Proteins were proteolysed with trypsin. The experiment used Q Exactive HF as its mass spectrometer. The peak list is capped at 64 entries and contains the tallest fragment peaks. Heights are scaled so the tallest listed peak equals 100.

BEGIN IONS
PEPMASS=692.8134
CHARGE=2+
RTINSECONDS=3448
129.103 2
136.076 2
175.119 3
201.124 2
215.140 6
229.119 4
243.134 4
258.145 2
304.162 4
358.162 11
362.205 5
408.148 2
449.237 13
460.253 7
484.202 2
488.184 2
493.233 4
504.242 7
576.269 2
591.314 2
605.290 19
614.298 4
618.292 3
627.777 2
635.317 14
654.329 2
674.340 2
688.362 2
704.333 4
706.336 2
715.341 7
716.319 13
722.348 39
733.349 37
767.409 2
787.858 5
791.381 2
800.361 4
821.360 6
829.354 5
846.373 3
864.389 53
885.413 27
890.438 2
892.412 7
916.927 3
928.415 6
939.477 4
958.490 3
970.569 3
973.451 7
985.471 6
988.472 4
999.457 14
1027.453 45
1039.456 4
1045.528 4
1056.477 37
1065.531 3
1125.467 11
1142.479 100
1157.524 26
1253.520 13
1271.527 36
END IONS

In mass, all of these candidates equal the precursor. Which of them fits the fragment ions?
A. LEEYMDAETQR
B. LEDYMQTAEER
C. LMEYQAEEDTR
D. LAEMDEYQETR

B
Per candidate, the matched b and y ions number 4 for A, 11 for B, 2 for C and 2 for D.

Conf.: fairly confident, 90%
Peak identities: y9 = 1142.479 | y7 = 864.389 | y8 = 1027.453 | y6 = 733.349 | y10 = 1271.527 | y5 = 605.290 | y10-H2O = 1253.520 | y6-NH3 = 716.319 | b3 = 358.162 | y6-H2O = 715.341 | y4 = 504.242 | a2 = 215.140 | y2 = 304.162 | b2 = 243.134 | y1 = 175.119 | y7-H2O = 846.373 | immonium Y = 136.076